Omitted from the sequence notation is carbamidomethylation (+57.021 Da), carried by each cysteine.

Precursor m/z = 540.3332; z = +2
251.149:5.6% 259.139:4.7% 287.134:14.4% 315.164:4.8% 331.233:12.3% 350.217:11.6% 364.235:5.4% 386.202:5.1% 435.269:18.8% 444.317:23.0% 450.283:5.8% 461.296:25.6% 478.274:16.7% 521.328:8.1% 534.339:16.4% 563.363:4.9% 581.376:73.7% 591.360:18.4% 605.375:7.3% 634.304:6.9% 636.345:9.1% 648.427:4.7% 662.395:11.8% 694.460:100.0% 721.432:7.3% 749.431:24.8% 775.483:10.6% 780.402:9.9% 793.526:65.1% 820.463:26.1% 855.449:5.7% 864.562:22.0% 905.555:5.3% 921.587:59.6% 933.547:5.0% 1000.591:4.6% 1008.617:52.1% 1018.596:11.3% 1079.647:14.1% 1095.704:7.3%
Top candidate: ASGAVIHLALK, near certain, 99%
Monoisotopic mass: 1078.6499 Da | Backbone bonds with an ion: 10 of 10 | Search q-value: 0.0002 | Protein's organism: Mus musculus | Measured neutral mass: 1078.652 Da | Order not fixed by the main ion series: none
Identified fragments: 251.149 -> int(IH); 259.139 -> a4; 287.134 -> b4; 315.164 -> int(SGAV); 331.233 -> y3; 350.217 -> int(VIH); 364.235 -> int(IHL); 386.202 -> b5; 435.269 -> int(IHLA); 444.317 -> y4; 461.296 -> y9^2+; 581.376 -> y5; 636.345 -> b7; 694.460 -> y6; 721.432 -> a8; 749.431 -> b8; 793.526 -> y7; 820.463 -> b9; 864.562 -> y8; 905.555 -> a10; 921.587 -> y9; 933.547 -> b10; 1008.617 -> y10; 1079.647 -> prec

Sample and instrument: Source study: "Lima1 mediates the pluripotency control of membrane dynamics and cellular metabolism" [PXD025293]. Derived from Mus musculus. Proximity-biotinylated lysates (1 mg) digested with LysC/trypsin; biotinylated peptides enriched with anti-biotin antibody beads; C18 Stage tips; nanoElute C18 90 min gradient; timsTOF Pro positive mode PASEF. Recorded for this sample: treatment: proximity-dependent biotinylation of Lima1 interactors; extract: anti-biotin antibody enrichment of biotinylated peptides. The peptides come from proteins digested with trypsin. Mass spectrometer: timsTOF Pro. The peak lists were processed by MaxQuant, which moves fragments of known charge to their 1+ m/z.